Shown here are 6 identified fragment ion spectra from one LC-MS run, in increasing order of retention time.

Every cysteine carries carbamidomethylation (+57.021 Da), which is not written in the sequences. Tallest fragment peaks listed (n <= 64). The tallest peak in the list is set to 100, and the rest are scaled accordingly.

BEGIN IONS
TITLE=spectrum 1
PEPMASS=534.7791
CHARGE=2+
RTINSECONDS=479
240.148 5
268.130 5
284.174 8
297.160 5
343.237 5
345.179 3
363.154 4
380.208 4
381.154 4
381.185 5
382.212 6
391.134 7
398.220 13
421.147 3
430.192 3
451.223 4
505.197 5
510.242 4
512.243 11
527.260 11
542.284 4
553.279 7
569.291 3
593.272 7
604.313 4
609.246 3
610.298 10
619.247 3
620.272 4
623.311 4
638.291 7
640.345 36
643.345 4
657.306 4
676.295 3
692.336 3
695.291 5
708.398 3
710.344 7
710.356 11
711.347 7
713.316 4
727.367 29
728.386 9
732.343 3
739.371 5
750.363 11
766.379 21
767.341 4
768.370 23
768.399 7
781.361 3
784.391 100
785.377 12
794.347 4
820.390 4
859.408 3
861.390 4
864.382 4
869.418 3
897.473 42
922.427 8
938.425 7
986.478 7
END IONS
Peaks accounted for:
y2 +HK 284.174
y3 +N 398.220
y4 +E 527.260
y5 +L 640.345
y6 +S 727.367
y7 +G 784.391
y8 +L 897.473
b6 542.284
b8 +EN 785.377
b9 +H 922.427
y3-NH3 381.185
y5-NH3 623.311
y6-NH3 710.344
y7-H2O 766.379
b3-NH3 268.130
Best candidate: GNLGSLENHK
Posterior probability: 99%

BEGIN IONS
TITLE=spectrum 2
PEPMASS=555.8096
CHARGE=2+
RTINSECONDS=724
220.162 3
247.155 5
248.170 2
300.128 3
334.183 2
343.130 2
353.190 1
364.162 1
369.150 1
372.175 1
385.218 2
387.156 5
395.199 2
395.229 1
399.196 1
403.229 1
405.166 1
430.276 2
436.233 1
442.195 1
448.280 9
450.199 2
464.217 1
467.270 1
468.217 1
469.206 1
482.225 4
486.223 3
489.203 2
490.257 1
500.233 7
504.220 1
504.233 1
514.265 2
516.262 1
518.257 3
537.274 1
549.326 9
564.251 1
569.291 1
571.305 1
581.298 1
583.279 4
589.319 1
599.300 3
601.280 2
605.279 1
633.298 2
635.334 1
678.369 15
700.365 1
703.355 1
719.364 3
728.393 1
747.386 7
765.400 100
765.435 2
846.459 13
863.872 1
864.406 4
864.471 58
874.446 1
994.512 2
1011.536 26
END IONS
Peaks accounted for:
y4 448.280
y5 +T 549.326
y6 +E 678.369
y7 +S 765.400
y8 +V 864.471
y9 +F 1011.536
y7-H2O 747.386
y8-H2O 846.459
y9-NH3 994.512
Best candidate: VFVSETSLTK
Posterior probability: 99%

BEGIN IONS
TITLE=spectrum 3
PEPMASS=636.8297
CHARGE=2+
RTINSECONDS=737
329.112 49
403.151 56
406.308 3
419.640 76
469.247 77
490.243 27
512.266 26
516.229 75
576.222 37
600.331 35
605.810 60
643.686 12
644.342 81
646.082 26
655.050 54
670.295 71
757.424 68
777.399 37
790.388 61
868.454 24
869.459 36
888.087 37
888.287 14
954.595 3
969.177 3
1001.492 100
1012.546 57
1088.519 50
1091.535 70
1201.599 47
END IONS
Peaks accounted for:
y6 644.342
y7 +I 757.424
y9 +DE 1001.492
y10 +S 1088.519
y11 +L 1201.599
b5 516.229
y4-NH3 469.247
y8-H2O 868.454
Best candidate: ALSDEIGTPVDR
Posterior probability: 90%

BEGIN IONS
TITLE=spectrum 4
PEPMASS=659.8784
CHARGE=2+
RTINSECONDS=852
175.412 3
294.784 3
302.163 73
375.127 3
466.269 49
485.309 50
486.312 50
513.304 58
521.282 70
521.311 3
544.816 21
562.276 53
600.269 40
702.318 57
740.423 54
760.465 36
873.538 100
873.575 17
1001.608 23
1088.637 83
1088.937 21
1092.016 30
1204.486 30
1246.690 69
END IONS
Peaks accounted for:
y7 760.465
y8 +L 873.538
y9 +Q 1001.608
y10 +S 1088.637
y10^2 544.816
Best candidate: VMSQLGQTILTK
Posterior probability: 90%

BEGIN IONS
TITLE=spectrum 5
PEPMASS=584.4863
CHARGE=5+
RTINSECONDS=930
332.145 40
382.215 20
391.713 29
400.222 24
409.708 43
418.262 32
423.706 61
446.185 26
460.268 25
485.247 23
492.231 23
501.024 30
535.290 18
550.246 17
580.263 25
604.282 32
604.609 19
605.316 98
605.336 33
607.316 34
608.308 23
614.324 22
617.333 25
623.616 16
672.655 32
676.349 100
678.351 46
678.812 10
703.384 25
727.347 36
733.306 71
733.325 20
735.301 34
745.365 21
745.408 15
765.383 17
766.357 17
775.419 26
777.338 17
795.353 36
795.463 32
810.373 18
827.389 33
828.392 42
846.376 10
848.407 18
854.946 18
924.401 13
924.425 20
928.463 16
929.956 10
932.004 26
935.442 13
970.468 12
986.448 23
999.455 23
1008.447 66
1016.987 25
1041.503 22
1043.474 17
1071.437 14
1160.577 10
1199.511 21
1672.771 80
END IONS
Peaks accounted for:
y5 605.316
y6 +A 676.349
y7 +V 775.419
y15^2 848.407
b4 604.282
b5 +E 733.306
b6^2 +I 423.706
b16^2 1008.447
b16^3 672.655
y3-NH3 400.222
b6-H2O 828.392
b13-H2O^2 827.389
b15-NH3^2 935.442
b16-H2O^2 999.455
Best candidate: M[Oxidation]RHYEIVFMVHPDQSEQVAGMIER
Posterior probability: 90%

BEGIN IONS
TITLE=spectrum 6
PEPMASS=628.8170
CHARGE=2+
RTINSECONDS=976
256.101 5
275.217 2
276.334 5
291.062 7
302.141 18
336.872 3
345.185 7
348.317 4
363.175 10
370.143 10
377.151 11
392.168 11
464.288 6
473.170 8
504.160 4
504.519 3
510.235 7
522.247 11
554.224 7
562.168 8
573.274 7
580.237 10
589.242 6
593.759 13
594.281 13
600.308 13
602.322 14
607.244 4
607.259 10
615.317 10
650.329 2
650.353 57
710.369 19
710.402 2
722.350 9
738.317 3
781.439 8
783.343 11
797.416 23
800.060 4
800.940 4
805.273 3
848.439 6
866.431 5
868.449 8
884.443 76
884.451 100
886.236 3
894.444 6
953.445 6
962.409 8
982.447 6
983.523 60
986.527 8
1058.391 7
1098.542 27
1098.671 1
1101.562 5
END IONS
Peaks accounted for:
y4 464.288
y6 +GE 650.353
y7 +F 797.416
y8 +S 884.451
y9 +V 983.523
y10 +D 1098.542
y11^2 +T 600.308
y8-H2O 866.431
Best candidate: GTDVSFGEFGLK
Posterior probability: 99%

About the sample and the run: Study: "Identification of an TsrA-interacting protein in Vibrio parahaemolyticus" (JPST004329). TsrA-His6 immobilised on Ni-NTA beads and incubated with V. parahaemolyticus lysate; bound proteins separated by SDS-PAGE, Coomassie stained, ~17 kDa band excised for LC-MS/MS protein identification. Proteins were cut into peptides with trypsin.